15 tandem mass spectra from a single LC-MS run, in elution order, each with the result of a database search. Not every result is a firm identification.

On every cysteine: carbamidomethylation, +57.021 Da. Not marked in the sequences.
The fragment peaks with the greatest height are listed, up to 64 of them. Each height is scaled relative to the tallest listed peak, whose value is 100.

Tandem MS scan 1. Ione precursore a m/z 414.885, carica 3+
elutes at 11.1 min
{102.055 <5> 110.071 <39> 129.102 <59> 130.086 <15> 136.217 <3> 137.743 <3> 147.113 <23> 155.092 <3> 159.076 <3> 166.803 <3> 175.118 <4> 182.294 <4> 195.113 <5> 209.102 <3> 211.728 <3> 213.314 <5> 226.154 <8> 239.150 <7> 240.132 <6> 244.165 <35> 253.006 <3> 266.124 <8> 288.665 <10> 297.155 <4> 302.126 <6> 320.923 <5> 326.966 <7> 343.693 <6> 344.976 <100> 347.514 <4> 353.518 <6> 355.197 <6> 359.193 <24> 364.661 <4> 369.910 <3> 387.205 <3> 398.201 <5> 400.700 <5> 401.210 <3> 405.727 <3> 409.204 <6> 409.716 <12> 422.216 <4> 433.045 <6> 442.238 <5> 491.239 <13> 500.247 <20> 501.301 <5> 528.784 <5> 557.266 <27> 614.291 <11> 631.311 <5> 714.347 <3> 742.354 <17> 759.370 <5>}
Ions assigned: y(1)-H2O = 129.102, y(2) = 244.165, b(5) = 557.266, y(1) = 147.113, b(9)++ = 500.247, b(7) = 742.354, y(1)-NH3 = 130.086, b(9)-H2O++ = 491.239, b(6) = 614.291, y(2)-H2O = 226.154, b(2)-NH3 = 239.150, y(3)-H2O = 355.197, y(6)++ = 343.693, parent-NH3+++ = 409.204, y(4) = 501.301, Imm-E = 102.055, b(4) = 442.238, y(7)++ = 401.210
Candidates, best first:
1. VREGDGQKEPK	99%
Modified residues: none | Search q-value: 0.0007 | Measured neutral mass: 1241.633 Da

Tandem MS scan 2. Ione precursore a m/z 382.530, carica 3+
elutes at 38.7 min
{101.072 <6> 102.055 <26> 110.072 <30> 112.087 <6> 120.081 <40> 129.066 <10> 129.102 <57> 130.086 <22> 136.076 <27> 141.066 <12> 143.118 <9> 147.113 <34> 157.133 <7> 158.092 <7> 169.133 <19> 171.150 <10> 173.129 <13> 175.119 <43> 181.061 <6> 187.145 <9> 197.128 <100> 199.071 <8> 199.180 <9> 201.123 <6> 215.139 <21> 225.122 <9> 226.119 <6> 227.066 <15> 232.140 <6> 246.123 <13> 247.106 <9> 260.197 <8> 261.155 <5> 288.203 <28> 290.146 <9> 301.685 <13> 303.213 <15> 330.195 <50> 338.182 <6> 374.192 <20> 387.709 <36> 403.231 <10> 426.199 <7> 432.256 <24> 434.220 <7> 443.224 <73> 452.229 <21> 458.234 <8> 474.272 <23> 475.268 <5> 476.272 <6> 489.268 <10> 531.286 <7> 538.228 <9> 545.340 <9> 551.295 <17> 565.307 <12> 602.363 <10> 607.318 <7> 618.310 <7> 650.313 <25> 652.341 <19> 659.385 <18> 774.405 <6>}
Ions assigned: y(8)-H2O++ = 443.224, y(1)-H2O = 129.102, y(6)++ = 330.195, y(7)++ = 387.709, y(1) = 147.113, a(1) = 102.055, y(3) = 432.256, y(1)-NH3 = 130.086, y(8)++ = 452.229, a(2) = 215.139, y(6) = 659.385, y(2) = 303.213, y(5)++ = 301.685, y(5) = 602.363, y(4) = 545.340, b(2)-H2O = 225.122, y(7) = 774.405, Imm-R-NH3 = 112.087
Candidates, best first:
1. ELEDGGLERK	99%
Modified residues: none | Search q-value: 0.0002 | Measured neutral mass: 1144.568 Da

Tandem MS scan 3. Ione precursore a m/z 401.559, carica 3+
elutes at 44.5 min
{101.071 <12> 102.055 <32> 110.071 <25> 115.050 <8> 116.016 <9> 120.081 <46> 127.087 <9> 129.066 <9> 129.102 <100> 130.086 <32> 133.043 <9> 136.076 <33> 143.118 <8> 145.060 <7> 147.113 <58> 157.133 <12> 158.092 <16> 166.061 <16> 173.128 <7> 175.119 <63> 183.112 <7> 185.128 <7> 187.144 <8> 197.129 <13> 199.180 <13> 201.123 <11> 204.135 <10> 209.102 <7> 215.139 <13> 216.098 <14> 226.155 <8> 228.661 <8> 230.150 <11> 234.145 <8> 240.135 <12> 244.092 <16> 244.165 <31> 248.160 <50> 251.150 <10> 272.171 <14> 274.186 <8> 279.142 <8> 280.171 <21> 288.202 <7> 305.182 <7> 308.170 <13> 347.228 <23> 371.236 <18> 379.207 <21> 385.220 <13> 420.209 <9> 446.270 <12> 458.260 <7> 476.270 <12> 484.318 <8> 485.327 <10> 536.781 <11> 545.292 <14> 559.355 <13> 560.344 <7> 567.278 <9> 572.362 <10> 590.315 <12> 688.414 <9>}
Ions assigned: y(1)-H2O = 129.102, y(1) = 147.113, y(2) = 248.160, Imm-E = 102.055, y(1)-NH3 = 130.086, y(3) = 347.228, y(9)++ = 545.292, y(5) = 590.315, y(4) = 476.270, y(2)-H2O = 230.150, y(9)-NH3++ = 536.781, b(7)-NH3++ = 420.209, b(4)-NH3++ = 234.145, y(4)-H2O = 458.260
Candidates, best first:
1. IKELENEVTK	99%
Modified residues: none | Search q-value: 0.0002 | Measured neutral mass: 1201.655 Da

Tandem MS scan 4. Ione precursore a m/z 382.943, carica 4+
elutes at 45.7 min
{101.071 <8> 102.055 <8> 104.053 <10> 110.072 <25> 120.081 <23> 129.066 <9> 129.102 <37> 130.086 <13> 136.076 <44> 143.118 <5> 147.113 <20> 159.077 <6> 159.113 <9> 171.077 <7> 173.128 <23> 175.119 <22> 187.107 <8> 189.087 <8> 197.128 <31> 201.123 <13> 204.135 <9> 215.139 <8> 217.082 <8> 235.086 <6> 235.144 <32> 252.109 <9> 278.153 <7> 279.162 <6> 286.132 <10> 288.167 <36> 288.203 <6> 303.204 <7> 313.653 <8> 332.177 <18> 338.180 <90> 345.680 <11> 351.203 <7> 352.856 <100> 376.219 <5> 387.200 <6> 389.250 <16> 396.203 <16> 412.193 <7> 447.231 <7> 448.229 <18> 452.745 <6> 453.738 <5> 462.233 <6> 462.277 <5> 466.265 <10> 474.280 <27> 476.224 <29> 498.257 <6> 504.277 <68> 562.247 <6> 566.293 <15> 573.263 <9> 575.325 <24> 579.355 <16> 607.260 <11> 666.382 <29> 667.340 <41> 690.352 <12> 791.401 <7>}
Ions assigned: y(1)-H2O = 129.102, y(5)++ = 288.167, b(4)-H2O = 476.224, y(4) = 474.280, Imm-H = 110.072, y(5) = 575.325, y(1) = 147.113, y(7)++ = 396.203, y(1)-NH3 = 130.086, y(6) = 690.352, b(5)-H2O = 607.260, y(6)++ = 345.680, Imm-M = 104.053, a(1) = 102.055, a(2) = 215.139, y(7) = 791.401, y(5)-H2O++ = 279.162, y(8)++ = 452.745, y(7)-H2O++ = 387.200
Candidates, best first:
1. ELNHMLTDTGNRK	99%
Modified residues: none | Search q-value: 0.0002 | Measured neutral mass: 1527.743 Da

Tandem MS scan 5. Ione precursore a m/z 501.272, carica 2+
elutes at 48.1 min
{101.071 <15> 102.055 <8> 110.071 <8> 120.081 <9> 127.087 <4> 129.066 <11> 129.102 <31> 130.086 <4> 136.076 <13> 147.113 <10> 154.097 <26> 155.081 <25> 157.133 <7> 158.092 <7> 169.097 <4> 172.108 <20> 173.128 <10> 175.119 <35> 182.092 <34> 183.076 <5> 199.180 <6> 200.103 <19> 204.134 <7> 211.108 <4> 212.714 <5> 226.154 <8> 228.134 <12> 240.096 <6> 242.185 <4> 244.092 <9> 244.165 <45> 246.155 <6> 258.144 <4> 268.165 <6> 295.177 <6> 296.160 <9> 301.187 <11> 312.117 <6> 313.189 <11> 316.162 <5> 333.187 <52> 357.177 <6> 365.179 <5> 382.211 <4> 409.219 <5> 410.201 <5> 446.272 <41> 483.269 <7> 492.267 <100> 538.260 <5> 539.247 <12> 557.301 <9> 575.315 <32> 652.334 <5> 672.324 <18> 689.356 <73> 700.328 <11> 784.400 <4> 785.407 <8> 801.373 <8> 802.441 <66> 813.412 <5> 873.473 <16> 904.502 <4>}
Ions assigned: parent-H2O++ = 492.267, y(6) = 689.356, y(7) = 802.441, y(3) = 333.187, y(4) = 446.272, y(1) = 175.119, b(2)-H2O = 182.092, y(5) = 575.315, a(2) = 172.108, b(2) = 200.103, y(6)-NH3 = 672.324, y(8) = 873.473, a(1) = 101.071, b(5)-NH3 = 539.247, internal LN = 228.134, b(3) = 313.189, internal NE = 244.092, b(3)-NH3 = 296.160, y(5)-H2O = 557.301, Imm-E = 102.055, y(7)-NH3 = 785.407, y(1)-NH3 = 158.092, internal LNE = 357.177, y(2) = 246.155, b(3)-H2O = 295.177, b(2)-NH3 = 183.076, y(3)-NH3 = 316.162, b(4)-H2O = 409.219, b(5)-H2O = 538.260, b(4)-NH3 = 410.201, b(6)-NH3 = 652.334
Candidates, best first:
1. QALNEISAR	99%
Modified residues: none | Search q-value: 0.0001 | Measured neutral mass: 1000.529 Da

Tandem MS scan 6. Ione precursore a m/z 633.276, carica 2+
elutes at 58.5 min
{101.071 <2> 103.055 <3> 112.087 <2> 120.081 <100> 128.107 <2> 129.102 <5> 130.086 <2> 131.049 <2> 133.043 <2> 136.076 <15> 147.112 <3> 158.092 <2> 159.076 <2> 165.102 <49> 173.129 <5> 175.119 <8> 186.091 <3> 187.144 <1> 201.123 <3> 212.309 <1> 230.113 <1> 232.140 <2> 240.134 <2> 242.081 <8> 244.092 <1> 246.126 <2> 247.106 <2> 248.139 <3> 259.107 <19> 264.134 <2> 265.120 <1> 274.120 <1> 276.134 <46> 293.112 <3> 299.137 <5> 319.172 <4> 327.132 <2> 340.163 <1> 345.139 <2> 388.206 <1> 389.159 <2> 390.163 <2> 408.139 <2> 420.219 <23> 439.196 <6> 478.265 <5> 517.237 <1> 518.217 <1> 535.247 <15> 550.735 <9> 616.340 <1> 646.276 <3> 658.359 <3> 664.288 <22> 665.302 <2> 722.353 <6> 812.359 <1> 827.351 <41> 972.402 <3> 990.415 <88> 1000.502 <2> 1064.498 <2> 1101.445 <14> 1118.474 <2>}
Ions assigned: Imm-F = 120.081, y(8) = 990.415, b(2) = 276.134, y(7) = 827.351, y(4) = 420.219, y(6) = 664.288, b(2)-NH3 = 259.107, Imm-Y = 136.076, y(5) = 535.247, y(9)-NH3 = 1101.445, y(9)-H2O++ = 550.735, y(1) = 175.119, b(3) = 439.196, internal YY-CO = 299.137, y(3) = 319.172, y(8)-H2O = 972.402, y(6)-H2O = 646.276, a(2) = 248.139, internal YE = 293.112, internal YY = 327.132, y(1)-NH3 = 158.092, y(9) = 1118.474, Imm-Q = 101.071, y(2) = 232.140, Imm-R-NH3 = 112.087, internal YED = 408.139, y(5)-H2O = 517.237, y(5)-NH3 = 518.217, internal YE-CO = 265.120
Candidates, best first:
1. FQYYEDTSGR	99%
Modified residues: none | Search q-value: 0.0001 | Measured neutral mass: 1264.537 Da

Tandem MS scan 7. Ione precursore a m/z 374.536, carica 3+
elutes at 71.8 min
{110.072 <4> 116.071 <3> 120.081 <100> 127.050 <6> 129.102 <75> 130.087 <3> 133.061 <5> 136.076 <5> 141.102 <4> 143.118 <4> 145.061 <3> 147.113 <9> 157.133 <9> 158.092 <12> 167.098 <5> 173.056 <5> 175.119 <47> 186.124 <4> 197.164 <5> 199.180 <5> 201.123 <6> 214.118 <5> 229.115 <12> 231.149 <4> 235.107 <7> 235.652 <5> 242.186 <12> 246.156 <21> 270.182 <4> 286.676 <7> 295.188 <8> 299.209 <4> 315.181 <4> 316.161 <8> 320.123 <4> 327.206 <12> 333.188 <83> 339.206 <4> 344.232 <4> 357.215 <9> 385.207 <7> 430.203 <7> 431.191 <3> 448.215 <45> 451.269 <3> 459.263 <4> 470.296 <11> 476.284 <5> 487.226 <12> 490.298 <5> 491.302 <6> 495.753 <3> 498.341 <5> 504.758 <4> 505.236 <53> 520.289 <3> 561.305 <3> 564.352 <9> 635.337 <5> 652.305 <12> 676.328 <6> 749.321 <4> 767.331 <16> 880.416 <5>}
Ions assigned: Imm-F = 120.081, y(3) = 333.188, y(5) = 505.236, y(1) = 175.119, y(4) = 448.215, y(2) = 246.156, y(7) = 767.331, b(2) = 242.186, y(5)-H2O = 487.226, y(6) = 652.305, y(1)-NH3 = 158.092, b(4) = 470.296, internal KID = 357.215, y(3)-NH3 = 316.161, y(4)-H2O = 430.203, b(4)++ = 235.652, internal GD = 173.056, y(8) = 880.416, y(3)++ = 167.098, y(9)++ = 504.758, internal DFG = 320.123, y(7)-H2O = 749.321, y(3)-H2O = 315.181, y(4)-NH3 = 431.191, internal GD-CO = 145.061, y(9)-H2O++ = 495.753
Candidates, best first:
1. LKIDFGDSAR	99%
Modified residues: none | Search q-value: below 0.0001 | Measured neutral mass: 1120.586 Da

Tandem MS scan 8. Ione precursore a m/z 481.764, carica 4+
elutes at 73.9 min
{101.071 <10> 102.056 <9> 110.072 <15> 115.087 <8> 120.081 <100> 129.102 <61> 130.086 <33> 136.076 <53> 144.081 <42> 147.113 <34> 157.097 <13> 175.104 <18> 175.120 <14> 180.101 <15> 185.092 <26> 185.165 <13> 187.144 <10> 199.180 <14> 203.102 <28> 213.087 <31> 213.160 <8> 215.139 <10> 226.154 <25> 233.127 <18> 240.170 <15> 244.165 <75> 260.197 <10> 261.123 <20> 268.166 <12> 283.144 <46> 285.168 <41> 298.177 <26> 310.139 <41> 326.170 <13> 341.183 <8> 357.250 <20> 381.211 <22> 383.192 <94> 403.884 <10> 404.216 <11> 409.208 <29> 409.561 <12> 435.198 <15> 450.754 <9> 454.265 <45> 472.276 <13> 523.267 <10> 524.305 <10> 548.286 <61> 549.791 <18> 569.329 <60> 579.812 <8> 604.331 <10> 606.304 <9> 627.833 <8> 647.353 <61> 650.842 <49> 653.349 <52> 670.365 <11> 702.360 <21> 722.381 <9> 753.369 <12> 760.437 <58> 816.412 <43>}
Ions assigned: Imm-F = 120.081, y(2) = 244.165, y(1)-H2O = 129.102, y(5) = 569.329, Imm-Y = 136.076, y(6)-NH3 = 653.349, y(4)-H2O = 454.265, y(5)++ = 285.168, y(1) = 147.113, y(1)-NH3 = 130.086, b(2) = 226.154, y(3) = 357.250, Imm-H = 110.072, internal PDL = 326.170, y(4) = 472.276, b(6) = 753.369, Imm-Q = 101.071, b(13)+++ = 523.267, b(5) = 606.304, b(10)++ = 627.833, b(3) = 341.183
Candidates, best first:
1. KPDQHFKPYLTPDLPK	99%
Modified residues: none | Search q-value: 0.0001 | Measured neutral mass: 1923.027 Da

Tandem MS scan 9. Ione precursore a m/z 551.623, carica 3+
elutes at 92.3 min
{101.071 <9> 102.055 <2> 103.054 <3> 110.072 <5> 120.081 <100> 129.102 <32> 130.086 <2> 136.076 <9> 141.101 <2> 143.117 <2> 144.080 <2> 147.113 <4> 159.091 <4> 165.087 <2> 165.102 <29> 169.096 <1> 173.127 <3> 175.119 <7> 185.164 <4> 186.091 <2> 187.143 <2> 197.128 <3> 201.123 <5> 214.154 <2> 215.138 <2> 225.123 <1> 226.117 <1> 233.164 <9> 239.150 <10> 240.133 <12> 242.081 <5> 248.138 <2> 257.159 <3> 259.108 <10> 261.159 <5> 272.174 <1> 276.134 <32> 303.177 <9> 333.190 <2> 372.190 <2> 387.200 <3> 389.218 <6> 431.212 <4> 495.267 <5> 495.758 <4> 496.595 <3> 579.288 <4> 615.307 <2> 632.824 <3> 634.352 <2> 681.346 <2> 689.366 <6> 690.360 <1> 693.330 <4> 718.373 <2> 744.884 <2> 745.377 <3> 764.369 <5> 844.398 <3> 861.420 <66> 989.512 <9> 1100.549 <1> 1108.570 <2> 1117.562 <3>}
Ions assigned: Imm-F = 120.081, y(7) = 861.420, b(2) = 276.134, b(2)-NH3 = 259.108, Imm-Q = 101.071, internal LF-CO = 233.164, y(2) = 303.177, y(8) = 989.512, y(1) = 175.119, b(3) = 389.218, y(11)++ = 689.366, internal LF = 261.159, y(6) = 764.369, y(4) = 579.288, y(7)++ = 431.212, y(5) = 693.330, y(10)++ = 632.824, internal QK = 257.159, y(7)-NH3 = 844.398, y(12)-NH3++ = 744.884, a(2) = 248.138, Imm-E = 102.055, b(3)-NH3 = 372.190, internal PA-CO = 141.101, internal PA = 169.096, y(9)-NH3 = 1100.549
Candidates, best first:
1. FQLFQKPANFEQR	99%
Modified residues: none | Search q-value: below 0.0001 | Measured neutral mass: 1651.847 Da

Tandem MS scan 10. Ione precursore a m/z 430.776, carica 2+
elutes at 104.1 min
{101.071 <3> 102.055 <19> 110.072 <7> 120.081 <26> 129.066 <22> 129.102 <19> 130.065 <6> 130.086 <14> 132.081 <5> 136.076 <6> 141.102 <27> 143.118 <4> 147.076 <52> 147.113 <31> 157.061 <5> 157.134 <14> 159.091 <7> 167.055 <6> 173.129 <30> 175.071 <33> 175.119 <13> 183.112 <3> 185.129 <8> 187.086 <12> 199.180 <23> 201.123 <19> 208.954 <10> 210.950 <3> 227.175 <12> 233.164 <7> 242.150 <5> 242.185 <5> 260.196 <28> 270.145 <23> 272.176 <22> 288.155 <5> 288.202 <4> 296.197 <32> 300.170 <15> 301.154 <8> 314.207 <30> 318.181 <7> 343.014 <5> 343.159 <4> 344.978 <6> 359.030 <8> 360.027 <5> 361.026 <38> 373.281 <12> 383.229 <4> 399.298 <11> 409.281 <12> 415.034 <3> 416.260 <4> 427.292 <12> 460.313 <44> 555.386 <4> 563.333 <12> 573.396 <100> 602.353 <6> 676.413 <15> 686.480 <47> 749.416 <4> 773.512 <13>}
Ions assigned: y(5) = 573.396, a(2) = 147.076, y(6) = 686.480, y(4) = 460.313, b(2) = 175.071, internal SIL-H2O = 296.197, y(1) = 147.113, internal SIL = 314.207, internal SI-CO = 173.129, y(2) = 260.196, internal IL-CO = 199.180, b(3)-H2O = 270.145, internal SI = 201.123, y(1)-H2O = 129.102, y(1)-NH3 = 130.086, y(7) = 773.512, internal IL = 227.175, internal ILSL = 427.292, y(3) = 373.281, b(3) = 288.155, y(2)-H2O = 242.185, b(2)-H2O = 157.061, b(4)-H2O = 383.229, y(5)-H2O = 555.386, internal SI-H2O = 183.112
Candidates, best first:
1. SSILSLIK	50%
2. SSLISLLK	50%
The I/L forms fit the peaks equally well.
Measured neutral mass: 859.537 Da

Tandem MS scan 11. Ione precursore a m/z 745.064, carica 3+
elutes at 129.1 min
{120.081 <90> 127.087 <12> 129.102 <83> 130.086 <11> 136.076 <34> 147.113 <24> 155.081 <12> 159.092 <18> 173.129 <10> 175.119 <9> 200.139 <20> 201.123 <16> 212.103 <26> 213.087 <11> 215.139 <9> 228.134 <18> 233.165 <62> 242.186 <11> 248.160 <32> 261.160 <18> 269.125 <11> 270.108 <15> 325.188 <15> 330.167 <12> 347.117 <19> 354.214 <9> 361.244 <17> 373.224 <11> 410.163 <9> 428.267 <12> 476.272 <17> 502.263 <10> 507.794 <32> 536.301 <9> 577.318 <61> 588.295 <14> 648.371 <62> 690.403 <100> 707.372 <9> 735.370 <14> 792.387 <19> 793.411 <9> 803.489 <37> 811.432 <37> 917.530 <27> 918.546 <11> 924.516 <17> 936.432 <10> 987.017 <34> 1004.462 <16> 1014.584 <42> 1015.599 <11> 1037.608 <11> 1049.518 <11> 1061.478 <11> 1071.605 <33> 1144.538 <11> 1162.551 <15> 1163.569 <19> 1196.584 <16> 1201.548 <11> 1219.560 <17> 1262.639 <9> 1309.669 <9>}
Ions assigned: Imm-F = 120.081, y(1)-H2O = 129.102, a(2) = 233.165, y(5) = 648.371, y(6) = 811.432, y(16)++ = 987.017, Imm-Y = 136.076, y(1) = 147.113, b(2) = 261.160, y(7) = 924.516, b(10) = 1196.584, y(8) = 1037.608, y(1)-NH3 = 130.086, internal PFK = 373.224, internal PFKE = 502.263, b(11) = 1309.669, b(13)++ = 793.411
Candidates, best first:
1. FLGYTEKDLELLYPFKEK	90%
Modified residues: none | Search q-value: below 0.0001 | Measured neutral mass: 2232.170 Da
Probable second peptide in the scan: KIWCFGPDGTGPNILTDITK, 3+, precursor 745.05. Ions: b(2) = 242.186, y(2) = 248.160, y(3) = 361.244, b(3) = 428.267, y(4) = 476.272, y(5) = 577.318, b(4) = 588.295, y(6) = 690.403, b(6) = 792.387, y(7) = 803.489, y(8) = 917.530, b(8) = 1004.462, y(9) = 1014.584, y(10) = 1071.605, b(11) = 1219.560

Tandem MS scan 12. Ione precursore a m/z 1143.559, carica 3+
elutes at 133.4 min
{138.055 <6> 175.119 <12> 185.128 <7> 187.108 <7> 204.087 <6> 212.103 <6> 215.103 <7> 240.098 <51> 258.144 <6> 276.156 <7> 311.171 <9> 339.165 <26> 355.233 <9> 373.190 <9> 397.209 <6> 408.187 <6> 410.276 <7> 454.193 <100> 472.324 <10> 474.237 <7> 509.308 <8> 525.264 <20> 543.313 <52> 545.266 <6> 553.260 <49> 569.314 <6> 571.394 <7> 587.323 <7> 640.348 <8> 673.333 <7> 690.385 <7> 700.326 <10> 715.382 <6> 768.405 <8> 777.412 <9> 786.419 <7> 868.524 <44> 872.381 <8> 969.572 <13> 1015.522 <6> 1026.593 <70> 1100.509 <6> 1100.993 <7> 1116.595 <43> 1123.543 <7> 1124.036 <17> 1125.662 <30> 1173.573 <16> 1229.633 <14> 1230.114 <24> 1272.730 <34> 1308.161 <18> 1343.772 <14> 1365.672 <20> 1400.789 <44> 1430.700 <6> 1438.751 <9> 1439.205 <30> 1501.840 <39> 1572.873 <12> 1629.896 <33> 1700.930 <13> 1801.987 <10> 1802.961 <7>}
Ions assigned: b(4) = 454.193, y(5) = 543.313, b(2) = 240.098, b(5) = 553.260, y(10) = 1116.595, b(3) = 339.165, a(5) = 525.264, y(20)++ isotope = 1124.036, y(22)++ = 1229.633, b(6) = 700.326, a(3) = 311.171, y(7) = 777.412, internal LVC = 373.190, b(8) = 872.381, internal LVCT = 474.237, y(20)++ = 1123.543, y(2) = 276.156, y(6) = 690.385, internal PGIE = 397.209, b(20)++ = 1100.509, y(2)-H2O = 258.144, a(2) = 212.103
Candidates, best first:
1. [-17.0265]-QQVDVFDGVLVCTGHHTDAHLPLESFPGIEK	90%
Modified residues: cyclisation to pyroglutamate on the N-terminus | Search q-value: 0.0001 | Measured neutral mass: 3427.655 Da
Probable second peptide in the scan: ALIGMTAGATGAFVGTPAEVALIR, 2+, precursor 1144.13. Ions: y(1) = 175.119, b(2) = 185.128, b(4) = 355.233, y(4) = 472.324, y(5) = 571.394, b(6) = 587.323, b(8) = 715.382, b(9) = 786.419, y(8) = 868.524, y(9) = 969.572, b(12) = 1015.522, y(10) = 1026.593, y(11) = 1125.662, y(12) = 1272.730, y(13) = 1343.772, y(14) = 1400.789, y(15) = 1501.840, y(16) = 1572.873, y(17) = 1629.896, y(18) = 1700.930, y(19) = 1801.987

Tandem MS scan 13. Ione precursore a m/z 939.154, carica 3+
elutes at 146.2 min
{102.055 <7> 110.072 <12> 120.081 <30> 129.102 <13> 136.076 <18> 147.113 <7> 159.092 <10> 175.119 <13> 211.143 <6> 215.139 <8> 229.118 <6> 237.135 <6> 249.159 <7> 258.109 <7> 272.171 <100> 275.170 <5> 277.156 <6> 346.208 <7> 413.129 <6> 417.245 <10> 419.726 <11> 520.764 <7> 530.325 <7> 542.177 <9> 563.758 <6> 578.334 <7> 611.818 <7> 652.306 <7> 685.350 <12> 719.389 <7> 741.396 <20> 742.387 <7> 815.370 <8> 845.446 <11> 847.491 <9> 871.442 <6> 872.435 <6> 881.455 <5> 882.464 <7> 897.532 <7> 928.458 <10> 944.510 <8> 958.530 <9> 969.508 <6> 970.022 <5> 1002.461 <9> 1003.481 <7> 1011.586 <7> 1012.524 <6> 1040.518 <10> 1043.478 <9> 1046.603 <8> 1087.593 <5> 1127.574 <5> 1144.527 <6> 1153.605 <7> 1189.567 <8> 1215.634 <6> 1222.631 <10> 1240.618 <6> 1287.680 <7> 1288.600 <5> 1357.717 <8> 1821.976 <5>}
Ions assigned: Imm-F = 120.081, b(6) = 741.396, Imm-Y = 136.076, y(1)-H2O = 129.102, b(12)-H2O++ = 685.350, Imm-H = 110.072, b(7)++ = 419.726, y(7) = 845.446, b(11)-H2O = 1222.631, y(4) = 417.245, Imm-W = 159.092, b(9) = 1040.518, y(8) = 958.530, y(12) = 1357.717, b(10) = 1153.605, b(9)++ = 520.764, y(1) = 147.113, Imm-E = 102.055, y(5) = 530.325, b(11)-H2O++ = 611.818, b(5) = 578.334, y(3) = 346.208, y(10) = 1215.634, b(11) = 1240.618, a(9) = 1012.524, b(2) = 237.135, y(2) = 275.170, y(9) = 1087.593
Candidates, best first:
1. HVLVEYPMALSFAAAQELWELAAQK	99%
Modified residues: none | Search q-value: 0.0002 | Measured neutral mass: 2814.440 Da

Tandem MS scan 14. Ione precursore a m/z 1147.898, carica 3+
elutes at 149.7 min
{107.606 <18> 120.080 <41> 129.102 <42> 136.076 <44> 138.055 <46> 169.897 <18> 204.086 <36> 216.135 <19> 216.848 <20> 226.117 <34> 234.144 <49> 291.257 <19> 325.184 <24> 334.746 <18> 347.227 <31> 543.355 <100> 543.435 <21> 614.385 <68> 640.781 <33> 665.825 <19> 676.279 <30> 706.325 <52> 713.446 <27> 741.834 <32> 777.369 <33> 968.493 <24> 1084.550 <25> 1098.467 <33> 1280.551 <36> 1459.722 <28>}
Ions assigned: y(5) = 543.355, y(6) = 614.385, b(12)++ = 706.325, y(2) = 234.144, y(1)-H2O = 129.102, b(11)-H2O = 1280.551, b(9) = 1098.467, b(14)++ = 777.369, b(11)-H2O++ = 640.781, b(13)++ = 741.834, y(3) = 347.227, b(6)-H2O = 676.279, y(14) = 1459.722, y(7) = 713.446, y(2)-H2O = 216.135
Candidates, best first:
1. [-17.0265]-QHTASWMCLSLLAALASSAGDTWASEVAPVLSK	90%
Modified residues: cyclisation to pyroglutamate on the N-terminus | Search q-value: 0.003 | Measured neutral mass: 3440.672 Da

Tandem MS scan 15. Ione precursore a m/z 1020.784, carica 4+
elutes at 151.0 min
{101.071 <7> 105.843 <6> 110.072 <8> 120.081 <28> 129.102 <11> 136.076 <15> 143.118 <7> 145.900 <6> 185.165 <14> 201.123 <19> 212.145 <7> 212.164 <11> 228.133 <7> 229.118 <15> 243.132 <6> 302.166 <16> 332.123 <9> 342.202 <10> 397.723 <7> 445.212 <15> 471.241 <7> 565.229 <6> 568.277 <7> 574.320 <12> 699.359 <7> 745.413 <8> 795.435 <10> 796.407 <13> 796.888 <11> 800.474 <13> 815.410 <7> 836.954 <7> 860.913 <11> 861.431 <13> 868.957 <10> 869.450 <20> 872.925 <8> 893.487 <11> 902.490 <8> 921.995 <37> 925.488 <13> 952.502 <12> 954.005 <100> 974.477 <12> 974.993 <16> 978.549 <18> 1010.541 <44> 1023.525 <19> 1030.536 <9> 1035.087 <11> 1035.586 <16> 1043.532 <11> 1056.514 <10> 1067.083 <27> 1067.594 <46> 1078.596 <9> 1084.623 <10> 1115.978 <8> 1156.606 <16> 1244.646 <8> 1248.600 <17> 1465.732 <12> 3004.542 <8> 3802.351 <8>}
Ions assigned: y(16)++ = 954.005, y(18)++ isotope = 1067.594, y(17)++ = 1010.541, Imm-F = 120.081, y(18)++ = 1067.083, a(2) = 201.123, y(17)-CH4SO++ = 978.549, y(18)-CH4SO++ isotope = 1035.586, b(10) = 1156.606, b(2) = 229.118, Imm-Y = 136.076, y(15)++ = 925.488, y(6) = 800.474, b(14)++ = 796.407, internal PTVLY = 574.320, b(17)++ = 974.477, b(9) = 1043.532, b(15)++ = 860.913, y(18)-CH4SO++ = 1035.087, b(3) = 342.202, y(13)++ = 795.435, y(14)++ = 868.957, y(14)-CH4SO++ = 836.954, internal QV = 228.133, b(6) = 699.359, Imm-Q = 101.071, b(4) = 471.241, internal IE = 243.132
Candidates, best first:
1. DLIEDLKSELSSNFEQVILGLM[+15.9949]TPTVLYDVQELRR	90%
Modified residues: oxidation on M22 | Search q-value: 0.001 | Measured neutral mass: 4079.107 Da

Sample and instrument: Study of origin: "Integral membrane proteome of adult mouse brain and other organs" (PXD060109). The sample was obtained from Mus musculus. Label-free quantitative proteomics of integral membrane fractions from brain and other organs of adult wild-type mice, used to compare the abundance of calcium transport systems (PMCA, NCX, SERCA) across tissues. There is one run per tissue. Conditions of this sample: genotype: wild type; material: bladder; extract: integral membrane fraction (carbonate-extracted); time: adult. Protein cleavage by trypsin.